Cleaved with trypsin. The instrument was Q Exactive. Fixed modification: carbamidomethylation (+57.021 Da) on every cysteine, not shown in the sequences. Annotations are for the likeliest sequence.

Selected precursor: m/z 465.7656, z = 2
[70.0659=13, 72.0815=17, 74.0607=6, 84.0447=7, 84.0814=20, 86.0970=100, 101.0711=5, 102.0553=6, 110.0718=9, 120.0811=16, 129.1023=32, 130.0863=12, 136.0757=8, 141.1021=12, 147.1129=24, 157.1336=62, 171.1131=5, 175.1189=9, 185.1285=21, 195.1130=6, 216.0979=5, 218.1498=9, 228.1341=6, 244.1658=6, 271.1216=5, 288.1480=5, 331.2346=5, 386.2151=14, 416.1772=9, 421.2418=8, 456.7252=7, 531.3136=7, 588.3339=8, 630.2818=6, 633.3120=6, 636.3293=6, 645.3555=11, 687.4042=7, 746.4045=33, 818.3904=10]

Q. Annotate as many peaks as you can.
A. 147.1129: y1 +K, 218.1498: y2 +A, 331.2346: y3 +I, 531.3136: y5 +AE, 645.3555: y6 +N, 746.4045: y7 +T, 185.1285: b2 +AL, 129.1023: y1-H2O, 130.0863: y1-NH3, 421.2418: y8-H2O++, 157.1336: a2, 216.0979: int(TN), 416.1772: int(TNAE), 74.0607: immonium T, 84.0447: immonium E-H2O, 84.0814: immonium K-NH3, 86.0970: immonium L/I, 102.0553: immonium E

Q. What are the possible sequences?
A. {"ALTNAEIAK": 0.99}

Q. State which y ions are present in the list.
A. y1, y2, y3, y5, y6 and y7.

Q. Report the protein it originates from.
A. Uncharacterized protein (F7D13_15980, A0ABX6EL35, Methylocystis rosea), residues 435 to 443 (other genes whose proteins hold it: 1).

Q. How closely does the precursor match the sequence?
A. m/z (calc) = 465.7664; error = -1.7 ppm.